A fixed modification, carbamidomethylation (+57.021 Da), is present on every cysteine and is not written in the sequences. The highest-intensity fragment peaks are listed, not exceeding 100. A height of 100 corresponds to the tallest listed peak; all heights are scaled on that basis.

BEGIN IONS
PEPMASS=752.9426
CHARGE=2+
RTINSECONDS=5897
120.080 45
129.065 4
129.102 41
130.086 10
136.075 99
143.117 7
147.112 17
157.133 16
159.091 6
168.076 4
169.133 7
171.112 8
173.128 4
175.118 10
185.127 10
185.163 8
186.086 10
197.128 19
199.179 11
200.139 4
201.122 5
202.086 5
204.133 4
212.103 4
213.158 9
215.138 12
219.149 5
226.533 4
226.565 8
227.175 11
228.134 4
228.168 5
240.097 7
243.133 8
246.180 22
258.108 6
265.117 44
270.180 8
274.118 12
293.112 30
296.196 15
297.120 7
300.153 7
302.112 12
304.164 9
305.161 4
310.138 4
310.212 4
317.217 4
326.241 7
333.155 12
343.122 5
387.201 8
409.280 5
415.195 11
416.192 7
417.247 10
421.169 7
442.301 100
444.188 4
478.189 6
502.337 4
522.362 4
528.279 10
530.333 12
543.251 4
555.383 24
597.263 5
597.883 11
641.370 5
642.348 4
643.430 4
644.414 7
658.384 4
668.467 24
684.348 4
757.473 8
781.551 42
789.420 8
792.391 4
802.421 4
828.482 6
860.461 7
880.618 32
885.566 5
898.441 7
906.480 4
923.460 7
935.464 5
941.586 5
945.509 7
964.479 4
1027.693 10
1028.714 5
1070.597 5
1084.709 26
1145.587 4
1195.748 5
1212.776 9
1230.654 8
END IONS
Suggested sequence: YEQGFVLLLPVVK
Conf.: very high
Mods: none; Formula: C74H117N15O18; Matched intensity: 65%; Backbone bonds with an ion: 10 of 12; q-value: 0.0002; Organism: Fervidobacterium pennivorans; Measured neutral mass: 1503.871 Da; Order not shown by the fragments: Y1-E2, P10-V11
Peak annotations: {"120.080": "imm(F)", "129.102": "y1-H2O+", "130.086": "y1-NH3+", "136.075": "imm(Y)", "147.112": "y1+", "169.133": "int(PV-CO)", "185.163": "int(VL-CO)", "186.086": "int(QG)", "197.128": "int(PV)", "199.179": "int(LL-CO)", "213.158": "int(VL)", "227.175": "int(LL)", "228.168": "y2-H2O+", "240.097": "int(EQ-H2O)", "246.180": "y2+", "258.108": "int(EQ)", "265.117": "a2+", "293.112": "b2+", "296.196": "int(PVV)", "304.164": "int(GFV)", "310.212": "int(LPV)", "326.241": "int(VLL)", "333.155": "int(QGF)", "409.280": "int(LPVV)", "417.247": "int(GFVL)", "421.169": "b3+", "442.301": "y4+", "478.189": "b4+", "555.383": "y5+", "668.467": "y6+", "781.551": "y7+", "880.618": "y8+", "1027.693": "y9+", "1084.709": "y10+", "1195.748": "y11-NH3+", "1212.776": "y11+"}

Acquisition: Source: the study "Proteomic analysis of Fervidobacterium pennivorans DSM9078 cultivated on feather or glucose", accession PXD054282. Material from Fervidobacterium pennivorans DSM 9078 was analysed. Experimental condition: strain: DSM 9078; genome: CP003260. Digest: trypsin. Tandem mass spectra were obtained on Orbitrap Exploris 480.